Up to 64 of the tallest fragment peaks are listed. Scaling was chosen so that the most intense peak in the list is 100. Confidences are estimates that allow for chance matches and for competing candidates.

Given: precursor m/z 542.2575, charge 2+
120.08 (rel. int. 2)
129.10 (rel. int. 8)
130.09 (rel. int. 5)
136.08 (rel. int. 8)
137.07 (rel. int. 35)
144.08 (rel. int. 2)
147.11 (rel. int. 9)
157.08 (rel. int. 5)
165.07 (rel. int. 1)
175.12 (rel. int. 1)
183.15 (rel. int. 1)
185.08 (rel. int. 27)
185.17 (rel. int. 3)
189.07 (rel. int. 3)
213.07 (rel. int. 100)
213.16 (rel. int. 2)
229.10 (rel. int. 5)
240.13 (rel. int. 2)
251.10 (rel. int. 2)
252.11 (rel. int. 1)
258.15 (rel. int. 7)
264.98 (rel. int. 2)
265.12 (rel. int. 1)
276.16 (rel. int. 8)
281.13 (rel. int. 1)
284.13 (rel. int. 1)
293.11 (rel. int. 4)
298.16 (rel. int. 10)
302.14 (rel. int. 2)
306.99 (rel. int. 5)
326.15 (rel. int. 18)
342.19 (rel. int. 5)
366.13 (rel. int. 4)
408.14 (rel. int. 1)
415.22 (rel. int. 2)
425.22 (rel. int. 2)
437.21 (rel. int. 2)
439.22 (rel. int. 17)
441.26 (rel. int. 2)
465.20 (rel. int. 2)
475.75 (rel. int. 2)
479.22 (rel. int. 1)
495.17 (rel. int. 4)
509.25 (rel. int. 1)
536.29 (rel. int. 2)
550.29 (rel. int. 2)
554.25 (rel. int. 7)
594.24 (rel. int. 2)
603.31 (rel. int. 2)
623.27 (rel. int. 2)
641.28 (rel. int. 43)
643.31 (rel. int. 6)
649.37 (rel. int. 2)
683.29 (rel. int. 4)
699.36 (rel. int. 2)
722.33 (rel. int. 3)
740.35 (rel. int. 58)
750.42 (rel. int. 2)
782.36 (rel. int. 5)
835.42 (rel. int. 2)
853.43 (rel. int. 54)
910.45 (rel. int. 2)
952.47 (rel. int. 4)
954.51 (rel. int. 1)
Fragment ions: 129.10 is y1-H2O, 130.09 is y1-NH3, 136.08 is imm Y, 147.11 is y1, 185.17 is int IV-CO, 213.07 is b2-H2O, 213.16 is int IV, 258.15 is y2-H2O, 265.12 is int YE-CO, 276.16 is y2, 284.13 is int VSD-H2O, 293.11 is int YE, 302.14 is int VSD, 326.15 is b3-H2O, 366.13 is int SDY, 408.14 is int DYE, 415.22 is int IVSD, 425.22 is b4-H2O, 439.22 is y3, 465.20 is int VSDY, 495.17 is int SDYE, 554.25 is y4, 623.27 is y5-H2O, 641.28 is y5, 722.33 is y6-H2O, 740.35 is y6, 835.42 is y7-H2O, 853.43 is y7, 910.45 is y8
Call: [+42.0106]-MGIVSDYEK, probability 99%
Modifications: acetylation on the N-terminus
Elemental formula: C47H74N10O17S
Bonds covered: 8 of 8
Source protein: Ubiquitin-like modifier-activating enzyme 5 (UBA5, Q9GZZ9)
Position in protein: 62-70
Neutral mass: 1082.500 Da

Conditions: Source species: Homo sapiens. Peptides were generated by digestion with trypsin. Fragmentation was carried out by HCD.